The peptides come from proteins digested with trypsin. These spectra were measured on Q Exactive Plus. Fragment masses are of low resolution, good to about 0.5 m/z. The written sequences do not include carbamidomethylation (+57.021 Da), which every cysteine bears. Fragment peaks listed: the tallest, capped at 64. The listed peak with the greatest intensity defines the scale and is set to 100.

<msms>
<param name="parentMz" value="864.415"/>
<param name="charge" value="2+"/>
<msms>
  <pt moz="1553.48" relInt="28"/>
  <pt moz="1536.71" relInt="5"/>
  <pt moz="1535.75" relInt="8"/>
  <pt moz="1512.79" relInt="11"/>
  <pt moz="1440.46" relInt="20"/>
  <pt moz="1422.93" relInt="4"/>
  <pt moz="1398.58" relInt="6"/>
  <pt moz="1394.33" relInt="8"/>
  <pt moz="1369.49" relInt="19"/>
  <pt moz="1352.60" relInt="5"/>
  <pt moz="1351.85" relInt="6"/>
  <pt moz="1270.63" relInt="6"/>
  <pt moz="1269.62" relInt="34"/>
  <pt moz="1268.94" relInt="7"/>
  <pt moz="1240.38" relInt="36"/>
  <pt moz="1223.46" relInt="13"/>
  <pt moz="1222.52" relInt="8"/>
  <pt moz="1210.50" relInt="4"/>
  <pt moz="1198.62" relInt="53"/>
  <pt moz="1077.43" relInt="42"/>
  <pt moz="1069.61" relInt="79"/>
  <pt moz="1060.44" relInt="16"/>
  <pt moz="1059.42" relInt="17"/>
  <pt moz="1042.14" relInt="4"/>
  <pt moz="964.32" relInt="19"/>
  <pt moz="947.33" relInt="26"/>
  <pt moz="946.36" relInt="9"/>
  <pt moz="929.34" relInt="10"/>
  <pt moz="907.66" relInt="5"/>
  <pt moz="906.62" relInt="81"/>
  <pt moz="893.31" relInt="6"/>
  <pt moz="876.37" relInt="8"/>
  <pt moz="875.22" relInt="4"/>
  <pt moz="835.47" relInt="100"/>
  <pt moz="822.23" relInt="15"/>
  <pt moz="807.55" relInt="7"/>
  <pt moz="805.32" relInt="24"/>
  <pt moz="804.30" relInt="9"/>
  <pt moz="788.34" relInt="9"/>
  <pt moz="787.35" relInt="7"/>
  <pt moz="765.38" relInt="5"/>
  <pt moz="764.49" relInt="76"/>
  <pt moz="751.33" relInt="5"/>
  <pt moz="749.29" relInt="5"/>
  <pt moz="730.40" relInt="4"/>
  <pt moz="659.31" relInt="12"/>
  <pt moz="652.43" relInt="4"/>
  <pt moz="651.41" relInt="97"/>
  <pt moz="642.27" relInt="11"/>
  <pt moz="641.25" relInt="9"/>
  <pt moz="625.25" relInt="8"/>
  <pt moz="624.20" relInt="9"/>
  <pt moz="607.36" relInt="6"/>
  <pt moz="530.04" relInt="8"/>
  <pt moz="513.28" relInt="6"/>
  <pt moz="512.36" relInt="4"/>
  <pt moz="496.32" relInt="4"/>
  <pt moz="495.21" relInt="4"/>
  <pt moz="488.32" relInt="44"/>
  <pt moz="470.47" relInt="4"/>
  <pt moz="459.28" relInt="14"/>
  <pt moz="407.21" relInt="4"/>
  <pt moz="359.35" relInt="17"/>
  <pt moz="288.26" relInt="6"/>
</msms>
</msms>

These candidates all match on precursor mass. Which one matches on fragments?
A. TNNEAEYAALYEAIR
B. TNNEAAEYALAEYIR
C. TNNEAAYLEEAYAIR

A = TNNEAEYAALYEAIR.

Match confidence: confident, 99%
Peaks accounted for: 835.47 is y7; 651.41 is y5; 906.62 is y8; 1069.61 is y9; 764.49 is y6; 1198.62 is y10; 488.32 is y4; 1077.43 is b10; 1240.38 is b11; 1269.62 is y11; 1553.48 is b14; 947.33 is b9-NH3; 805.32 is b7-NH3; 1440.46 is b13; 1369.49 is b12; 964.32 is b9; 359.35 is y3; 1059.42 is b10-H2O; 822.23 is b7; 459.28 is b4; 1223.46 is b11-NH3; 659.31 is b6; 642.27 is b6-NH3; 1512.79 is y13; 946.36 is b9-H2O; 641.25 is b6-H2O; 804.30 is b7-H2O; 876.37 is b8-NH3; 1535.75 is b14-H2O; 530.04 is b5; 1222.52 is b11-H2O; 1398.58 is y12; 893.31 is b8; 288.26 is y2; 513.28 is b5-NH3; 1270.63 is y11 isotope; 765.38 is y6 isotope; 1352.60 is b12-NH3; 907.66 is y8 isotope; 470.47 is y4-H2O; 875.22 is b8-H2O; 652.43 is y5 isotope; 512.36 is b5-H2O